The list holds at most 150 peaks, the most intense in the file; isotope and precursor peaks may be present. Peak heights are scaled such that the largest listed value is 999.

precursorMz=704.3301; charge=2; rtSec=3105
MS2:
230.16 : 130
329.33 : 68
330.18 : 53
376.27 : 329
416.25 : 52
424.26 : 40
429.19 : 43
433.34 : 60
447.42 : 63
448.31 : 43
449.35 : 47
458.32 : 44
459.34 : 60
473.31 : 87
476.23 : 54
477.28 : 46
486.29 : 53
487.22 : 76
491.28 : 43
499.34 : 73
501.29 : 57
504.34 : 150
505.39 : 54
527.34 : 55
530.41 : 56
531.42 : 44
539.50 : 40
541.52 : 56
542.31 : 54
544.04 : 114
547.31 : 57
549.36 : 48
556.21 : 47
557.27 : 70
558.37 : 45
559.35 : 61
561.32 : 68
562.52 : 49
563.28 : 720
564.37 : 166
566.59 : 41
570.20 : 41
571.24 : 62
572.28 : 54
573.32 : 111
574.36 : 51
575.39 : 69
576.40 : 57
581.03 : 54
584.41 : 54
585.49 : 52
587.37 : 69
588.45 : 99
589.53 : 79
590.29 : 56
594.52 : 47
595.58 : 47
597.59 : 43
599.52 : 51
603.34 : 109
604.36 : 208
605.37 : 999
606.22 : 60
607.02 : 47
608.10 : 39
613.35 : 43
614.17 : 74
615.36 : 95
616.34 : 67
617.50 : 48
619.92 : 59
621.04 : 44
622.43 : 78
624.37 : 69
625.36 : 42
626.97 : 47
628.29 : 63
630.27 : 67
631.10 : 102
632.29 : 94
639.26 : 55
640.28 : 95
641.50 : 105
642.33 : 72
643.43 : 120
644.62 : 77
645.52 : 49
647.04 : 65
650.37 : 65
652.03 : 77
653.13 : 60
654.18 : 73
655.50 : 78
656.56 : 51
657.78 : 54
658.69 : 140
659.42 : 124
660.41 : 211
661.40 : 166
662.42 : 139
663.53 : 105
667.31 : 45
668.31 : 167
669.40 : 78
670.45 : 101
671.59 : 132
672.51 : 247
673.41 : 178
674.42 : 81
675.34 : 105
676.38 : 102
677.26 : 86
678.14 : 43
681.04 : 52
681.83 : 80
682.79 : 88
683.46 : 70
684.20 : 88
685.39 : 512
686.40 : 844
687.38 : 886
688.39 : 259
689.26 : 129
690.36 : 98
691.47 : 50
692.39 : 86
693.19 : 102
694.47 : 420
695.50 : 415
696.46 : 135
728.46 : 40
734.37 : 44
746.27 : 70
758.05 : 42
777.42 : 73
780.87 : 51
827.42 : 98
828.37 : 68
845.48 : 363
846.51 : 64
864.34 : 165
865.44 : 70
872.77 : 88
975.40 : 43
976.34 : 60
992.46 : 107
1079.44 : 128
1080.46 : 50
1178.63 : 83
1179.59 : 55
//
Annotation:
563.28,y5
777.42,y7
864.34,y8
992.46,y10
1079.44,y11
1178.63,y12
230.16,b2
416.25,b4
473.31,b5
746.27,b8
845.48,b9
527.34,b6-NH3
613.35,b7-H2O
827.42,b9-H2O
603.34,a7
564.37,y5 13C
865.44,y8 13C
1080.46,y11 13C
1179.59,y12 13C
Match: TQVSGASDVPSM[+15.9949]GR 0.85 / TQVSGASDVP[+15.9949]SMGR 0.10
The peaks do not settle the modification site.
Modifications: oxidation on M12
Molecular formula: C55H94N18O23S
Calculated mass: 1406.6460 Da
Precursor error: -0.2 ppm
Explained intensity: 16%
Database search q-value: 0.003
Taxon: Synechococcus elongatus
Order not shown by the fragments: T1-Q2, P10-R14

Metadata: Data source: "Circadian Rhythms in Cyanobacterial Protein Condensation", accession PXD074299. This one is from Synechococcus elongatus PCC 7942 = FACHB-805. Conditions of this sample: strain: PCC 7942; time: dawn; extract: insoluble pellet fraction. Enzyme: trypsin. Precursors were fragmented using CID; instrument: Orbitrap Fusion Lumos. Fragment masses are of low resolution, good to about 0.5 m/z.